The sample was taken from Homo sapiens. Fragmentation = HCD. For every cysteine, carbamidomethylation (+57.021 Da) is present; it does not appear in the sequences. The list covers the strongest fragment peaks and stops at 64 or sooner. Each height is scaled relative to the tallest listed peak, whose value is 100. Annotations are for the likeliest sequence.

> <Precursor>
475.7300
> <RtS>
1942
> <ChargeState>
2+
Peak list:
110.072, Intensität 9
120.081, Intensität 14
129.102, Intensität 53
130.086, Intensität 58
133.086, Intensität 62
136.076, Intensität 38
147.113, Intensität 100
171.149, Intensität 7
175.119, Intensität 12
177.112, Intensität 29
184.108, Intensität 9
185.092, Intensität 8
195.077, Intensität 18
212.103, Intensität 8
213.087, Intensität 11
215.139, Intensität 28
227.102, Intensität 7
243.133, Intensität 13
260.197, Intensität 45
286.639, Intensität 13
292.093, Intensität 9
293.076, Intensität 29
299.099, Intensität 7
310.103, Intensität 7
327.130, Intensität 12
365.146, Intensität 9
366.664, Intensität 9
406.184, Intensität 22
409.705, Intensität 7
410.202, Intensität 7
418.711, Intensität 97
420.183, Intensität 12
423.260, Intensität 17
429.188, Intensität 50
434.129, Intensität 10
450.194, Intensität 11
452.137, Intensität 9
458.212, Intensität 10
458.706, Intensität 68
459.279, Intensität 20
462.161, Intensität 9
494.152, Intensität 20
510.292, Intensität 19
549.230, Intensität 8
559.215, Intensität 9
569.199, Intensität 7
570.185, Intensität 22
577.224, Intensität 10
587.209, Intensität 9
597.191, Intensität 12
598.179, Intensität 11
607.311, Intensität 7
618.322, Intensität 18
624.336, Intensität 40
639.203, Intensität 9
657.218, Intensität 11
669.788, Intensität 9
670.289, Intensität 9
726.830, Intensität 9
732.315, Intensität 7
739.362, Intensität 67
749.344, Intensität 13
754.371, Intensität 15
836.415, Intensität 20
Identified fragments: 147.113 is y1, 260.197 is y2, 423.260 is y3, 510.292 is y4, 624.336 is y5, 739.362 is y6, 836.415 is y7, 418.711 is y7²⁺, 212.103 is b2, 327.130 is b3, 129.102 is y1-H2O, 130.086 is y1-NH3, 607.311 is y5-NH3, 409.705 is y7-H2O²⁺, 410.202 is y7-NH3²⁺, 195.077 is b2-NH3, 310.103 is b3-NH3, 184.108 is a2, 185.092 is int(PD-CO), 213.087 is int(PD), 365.146 is int(NSY), 577.224 is int(PDNSY), 136.076 is immonium Y
Possible peptides:
* NPDNSYIK 90%
Mods: none; Calculated mass: 949.4505 Da; Precursor error: -5.3 ppm; Backbone bonds with an ion: 7 of 7; Source protein: Interferon-induced protein with tetratricopeptide repeats 5 (IFIT5, Q13325); Location: 211-218; Organism: Homo sapiens; Stretches of unproven order: none